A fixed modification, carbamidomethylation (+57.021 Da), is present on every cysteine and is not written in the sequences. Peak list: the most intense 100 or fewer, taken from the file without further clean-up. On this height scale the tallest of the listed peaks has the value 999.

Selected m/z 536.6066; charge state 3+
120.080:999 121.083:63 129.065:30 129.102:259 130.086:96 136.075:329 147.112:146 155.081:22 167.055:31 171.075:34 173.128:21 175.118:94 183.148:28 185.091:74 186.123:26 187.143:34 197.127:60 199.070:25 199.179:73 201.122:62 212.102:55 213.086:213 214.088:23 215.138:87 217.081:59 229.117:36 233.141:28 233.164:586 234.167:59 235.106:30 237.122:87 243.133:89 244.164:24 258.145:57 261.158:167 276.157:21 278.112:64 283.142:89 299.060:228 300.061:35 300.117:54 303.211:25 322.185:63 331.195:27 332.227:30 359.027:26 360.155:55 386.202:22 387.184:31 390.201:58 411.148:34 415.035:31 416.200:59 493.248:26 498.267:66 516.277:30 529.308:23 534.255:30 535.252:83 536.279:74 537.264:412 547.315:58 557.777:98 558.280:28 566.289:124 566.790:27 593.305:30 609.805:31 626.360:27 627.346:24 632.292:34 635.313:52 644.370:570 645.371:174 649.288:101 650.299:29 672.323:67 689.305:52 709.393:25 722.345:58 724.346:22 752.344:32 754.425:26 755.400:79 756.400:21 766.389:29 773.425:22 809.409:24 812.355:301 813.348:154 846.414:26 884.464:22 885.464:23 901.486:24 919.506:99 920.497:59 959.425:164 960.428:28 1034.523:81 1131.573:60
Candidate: FLESPDFQPNTGKK
Chance of being right: 99%
PTMs: none | Elemental formula: C73H110N18O23 | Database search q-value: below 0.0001 | Source protein: Serine/threonine protein phosphatase 2A regulatory subunit (MEDL_28499, A0A8S3SCH9) | Taxon: Mytilus edulis | Neutral mass: 1606.798 Da | Order not shown by the fragments: F1-L2, F7-Q8, N10-T11, G12-K13
Fragment matches: y1 (147.112) | y3 (332.227) | y5 (547.315) | y6 (644.370) | y8 (919.506) | y9 (1034.523) | y10 (1131.573) | y10 2+ (566.289) | y11 2+ (609.805) | b2 (261.158) | b3 (390.201) | b6 (689.305) | y1-H2O (129.102) | y1-NH3 (130.086) | y5-H2O (529.308) | y6-H2O (626.360) | y6-NH3 (627.346) | y7-H2O (754.425) | y7-NH3 (755.400) | y8-H2O (901.486) | y10-NH3 2+ (557.777) | b13-H2O 2+ (722.345) | a2 (233.164) | internal SP (185.091) | internal GK (186.123) | internal ES-H2O (199.070) | internal PN (212.102) | internal PD (213.086) | internal LE-CO (215.138) | internal ES (217.081) | internal LE (243.133) | internal SPD (300.117) | internal PDF (360.155) | internal PNTGK (498.267) | immonium F (120.080) | immonium F isotope (121.083) | internal PD isotope (214.088) | a2 isotope (234.167) | y10-NH3 2+ isotope (558.280) | y10 2+ isotope (566.790) | y6 isotope (645.371) | y7-NH3 isotope (756.400)

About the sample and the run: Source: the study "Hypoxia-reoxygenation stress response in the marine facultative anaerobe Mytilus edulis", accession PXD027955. Organism of origin: Mytilus edulis. Recorded for this sample: material: digestive gland mitochondria; extract: phosphoprotein enrichment; treatment: normoxic control. Proteins were cut into peptides with trypsin. These spectra were measured on Q Exactive.